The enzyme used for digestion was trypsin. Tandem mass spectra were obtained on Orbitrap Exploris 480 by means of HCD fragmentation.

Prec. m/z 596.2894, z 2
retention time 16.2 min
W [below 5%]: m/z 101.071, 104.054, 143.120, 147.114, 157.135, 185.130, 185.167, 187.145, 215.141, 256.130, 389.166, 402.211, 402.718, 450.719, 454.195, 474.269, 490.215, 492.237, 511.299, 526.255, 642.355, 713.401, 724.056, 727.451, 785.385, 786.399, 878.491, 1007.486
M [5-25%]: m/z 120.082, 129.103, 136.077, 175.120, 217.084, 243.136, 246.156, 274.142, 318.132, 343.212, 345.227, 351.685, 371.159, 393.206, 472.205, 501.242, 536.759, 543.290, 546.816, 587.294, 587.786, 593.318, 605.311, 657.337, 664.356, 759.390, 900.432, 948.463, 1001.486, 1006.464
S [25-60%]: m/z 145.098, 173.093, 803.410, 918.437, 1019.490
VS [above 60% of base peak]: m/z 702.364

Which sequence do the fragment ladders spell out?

The neutral mass of the precursor (m/z 596.2894, 2+) is 1190.564 Da.

We read the y series from the C-terminus, starting from water plus a proton (19.018):
y1 175.120: +156.102 = R
y2 246.156: +71.036 = A
y3 345.227: +99.071 = V
y4 474.269: +129.042 = E
y5 605.311: +131.042 = M
y6 702.364: +97.053 = P
y7 803.410: +101.046 = T
y8 918.437: +115.027 = D
y9 1019.490: +101.053 = T
Delta (MH+ - last y): 172.08 = a gap that may be A + T (this step gives no order)

b ladder, starting at 1.007 for a proton, read from the N-terminus:
b2 173.093: +172.086 = a gap that may be A + T (this step gives no order)
b3 274.142: +101.049 = T
b4 389.166: +115.024 = D
b5 490.215: +101.049 = T

Together the steps give [gap 172.086]TDTPMEVAR, with each open stretch written as its mass.

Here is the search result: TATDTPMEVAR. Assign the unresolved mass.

TA accounts for the 172.086 gap (calc. 172.085).
Whole peptide: calculated 1190.560 Da, measured 1190.564.

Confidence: 0.99
Peak assignments: 175.12 y1 +R; 246.16 y2 +A; 345.23 y3 +V; 474.27 y4 +E; 605.31 y5 +M; 702.36 y6 +P; 351.69 y6(2+); 803.41 y7 +T; 402.21 y7(2+); 918.44 y8 +D; 1019.49 y9 +T; 173.09 b2 +TA; 274.14 b3 +T; 389.17 b4 +D; 490.22 b5 +T; 587.29 y5-H2O; 393.21 y7-H2O(2+); 900.43 y8-H2O; 450.72 y8-H2O(2+); 1001.49 y9-H2O; 501.24 y9-H2O(2+); 536.76 y10-H2O(2+); 256.13 b3-H2O; 371.16 b4-H2O; 472.21 b5-H2O; 145.10 a2; 217.08 TD internal; 318.13 TDT internal; 104.05 immonium M